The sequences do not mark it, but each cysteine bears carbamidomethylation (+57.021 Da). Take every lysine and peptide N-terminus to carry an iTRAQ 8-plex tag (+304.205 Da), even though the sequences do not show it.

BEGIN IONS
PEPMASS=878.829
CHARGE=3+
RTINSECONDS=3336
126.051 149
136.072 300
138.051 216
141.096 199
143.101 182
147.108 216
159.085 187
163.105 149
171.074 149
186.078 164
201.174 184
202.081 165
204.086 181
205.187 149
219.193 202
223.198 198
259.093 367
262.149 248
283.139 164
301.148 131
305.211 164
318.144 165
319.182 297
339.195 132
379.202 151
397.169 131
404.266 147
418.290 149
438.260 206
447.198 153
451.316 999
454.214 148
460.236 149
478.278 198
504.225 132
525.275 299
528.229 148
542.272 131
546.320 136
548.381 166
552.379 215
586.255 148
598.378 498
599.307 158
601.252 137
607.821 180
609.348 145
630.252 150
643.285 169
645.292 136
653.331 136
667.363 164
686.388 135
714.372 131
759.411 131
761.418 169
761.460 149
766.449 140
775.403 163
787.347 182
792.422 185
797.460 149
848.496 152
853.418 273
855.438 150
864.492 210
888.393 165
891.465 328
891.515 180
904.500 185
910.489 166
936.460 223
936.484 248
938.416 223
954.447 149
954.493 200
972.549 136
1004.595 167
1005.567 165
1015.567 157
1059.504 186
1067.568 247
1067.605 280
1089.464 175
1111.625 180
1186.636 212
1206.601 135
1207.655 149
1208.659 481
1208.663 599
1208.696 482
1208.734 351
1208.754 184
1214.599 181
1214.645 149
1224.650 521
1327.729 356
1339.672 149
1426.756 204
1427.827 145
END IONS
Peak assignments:
- y1 +K, 451.316
- y7, 1111.625
- y8 +P, 1208.696
- y13++, 891.515
- b6, 954.493
- b7 +L, 1067.568
- b8 +F, 1214.645
- b9 +L, 1327.729
- b6-H2O, 936.484
Proposed sequence: FADNTTLFLVPPSDFLTK - good
Chemical formula: C110[13C]14H192N26[15N]2O34
Share of listed intensity explained: 15%
Bonds covered: 8 of 17
Measured neutral mass: 2633.465 Da
Stretches of unproven order: F1-T5, P12-T17

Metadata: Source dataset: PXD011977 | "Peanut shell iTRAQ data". Species of origin: Arachis hypogaea. Digestion enzyme: trypsin. Instrument used: TripleTOF 5600.